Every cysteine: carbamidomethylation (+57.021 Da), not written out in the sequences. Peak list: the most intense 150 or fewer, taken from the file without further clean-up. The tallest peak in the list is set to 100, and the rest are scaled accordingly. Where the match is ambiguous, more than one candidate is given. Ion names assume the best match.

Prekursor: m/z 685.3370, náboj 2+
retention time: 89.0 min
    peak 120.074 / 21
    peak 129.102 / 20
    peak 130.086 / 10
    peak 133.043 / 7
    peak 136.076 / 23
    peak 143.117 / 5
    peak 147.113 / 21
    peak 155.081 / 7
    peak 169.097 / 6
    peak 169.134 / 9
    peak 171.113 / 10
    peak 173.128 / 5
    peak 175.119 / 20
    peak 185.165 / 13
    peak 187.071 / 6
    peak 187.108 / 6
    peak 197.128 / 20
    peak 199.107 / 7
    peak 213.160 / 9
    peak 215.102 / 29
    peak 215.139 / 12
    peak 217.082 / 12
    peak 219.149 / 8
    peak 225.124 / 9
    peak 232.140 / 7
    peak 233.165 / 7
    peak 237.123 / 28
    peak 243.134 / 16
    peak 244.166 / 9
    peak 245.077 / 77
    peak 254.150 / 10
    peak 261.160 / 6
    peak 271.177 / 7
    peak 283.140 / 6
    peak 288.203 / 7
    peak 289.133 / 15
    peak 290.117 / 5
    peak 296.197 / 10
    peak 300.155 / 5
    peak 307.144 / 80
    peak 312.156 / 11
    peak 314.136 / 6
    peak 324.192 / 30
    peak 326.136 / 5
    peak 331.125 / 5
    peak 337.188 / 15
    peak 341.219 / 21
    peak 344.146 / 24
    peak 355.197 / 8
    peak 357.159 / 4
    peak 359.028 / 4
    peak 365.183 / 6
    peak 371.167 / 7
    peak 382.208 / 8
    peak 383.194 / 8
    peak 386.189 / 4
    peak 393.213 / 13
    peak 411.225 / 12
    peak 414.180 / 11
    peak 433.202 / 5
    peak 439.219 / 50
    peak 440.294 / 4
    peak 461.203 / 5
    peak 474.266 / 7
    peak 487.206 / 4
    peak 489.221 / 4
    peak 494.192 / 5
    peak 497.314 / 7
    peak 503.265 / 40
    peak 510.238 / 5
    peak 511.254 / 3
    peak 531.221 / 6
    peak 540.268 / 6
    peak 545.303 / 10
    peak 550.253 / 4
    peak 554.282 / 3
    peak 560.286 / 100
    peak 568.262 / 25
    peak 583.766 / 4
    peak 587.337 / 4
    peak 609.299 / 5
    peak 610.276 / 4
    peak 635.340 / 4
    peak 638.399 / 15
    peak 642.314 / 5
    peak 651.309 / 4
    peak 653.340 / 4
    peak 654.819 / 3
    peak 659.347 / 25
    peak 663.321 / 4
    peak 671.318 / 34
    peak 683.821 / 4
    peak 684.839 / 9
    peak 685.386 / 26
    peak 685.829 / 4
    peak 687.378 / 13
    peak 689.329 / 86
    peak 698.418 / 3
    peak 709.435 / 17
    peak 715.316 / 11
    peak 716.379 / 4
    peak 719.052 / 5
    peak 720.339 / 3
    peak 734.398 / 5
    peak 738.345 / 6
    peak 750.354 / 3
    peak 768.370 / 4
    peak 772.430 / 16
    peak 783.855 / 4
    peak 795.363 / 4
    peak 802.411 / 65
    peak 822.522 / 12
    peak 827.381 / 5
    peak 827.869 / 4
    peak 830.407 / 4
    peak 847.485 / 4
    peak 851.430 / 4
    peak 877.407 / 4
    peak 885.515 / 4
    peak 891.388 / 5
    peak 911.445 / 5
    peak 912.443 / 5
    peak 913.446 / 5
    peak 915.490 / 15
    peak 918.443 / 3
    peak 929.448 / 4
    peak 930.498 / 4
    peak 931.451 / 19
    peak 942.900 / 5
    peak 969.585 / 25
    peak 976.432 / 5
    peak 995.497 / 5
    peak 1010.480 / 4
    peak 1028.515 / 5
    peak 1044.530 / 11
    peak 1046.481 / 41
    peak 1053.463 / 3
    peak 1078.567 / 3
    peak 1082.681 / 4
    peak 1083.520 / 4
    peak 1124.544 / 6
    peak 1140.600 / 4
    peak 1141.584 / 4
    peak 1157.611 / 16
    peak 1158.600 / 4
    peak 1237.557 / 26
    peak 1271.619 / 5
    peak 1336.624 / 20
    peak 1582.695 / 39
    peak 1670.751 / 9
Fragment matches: 147.113 [y1], 307.144 [y2], 503.265 [y4], 560.286 [y5], 689.329 [y6], 802.411 [y7], 931.451 [y8], 1046.481 [y9], 225.124 [b2], 324.192 [b3], 439.219 [b4], 568.262 [b5], 129.102 [y1-H2O], 130.086 [y1-NH3], 289.133 [y2-H2O], 290.117 [y2-NH3], 671.318 [y6-H2O], 550.253 [b5-H2O], 197.128 [a2], 296.197 [a3], 411.225 [a4], 540.268 [a5], 254.150 [internal GPV], 300.155 [internal IEG], 326.136 [internal VDE-H2O], 344.146 [internal VDE], 357.159 [internal PVC], 383.194 [internal EGPV], 414.180 [internal GPVC], 487.206 [internal DEIE], 133.043 [C(cam) immonium]
Plausible peptides: {"(pyro)-QLVDEIEGPVCK": 0.99}
Formula: C59H96N14O21S
Theoretical neutral mass: 1368.6595 Da
Cleavages seen: 9 of 11
Observed mass: 1368.659 Da

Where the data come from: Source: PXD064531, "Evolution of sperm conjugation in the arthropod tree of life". The study traces how sperm conjugation evolved across arthropods and uses comparative proteomics of spermatostyles (sperm conjugate structures) from true bugs to test for molecular convergence with beetles. Spermatostyles pooled from several males were prepared in two replicate samples per species, each split into four gel slices. Sample details: organism: Cuerna striata; material: spermatostyles (pooled from several males); extract: SDS-PAGE gel slice, in-gel tryptic digest; fraction: gel slice 3. The digestion used trypsin. Spectra were acquired on Orbitrap Fusion Lumos.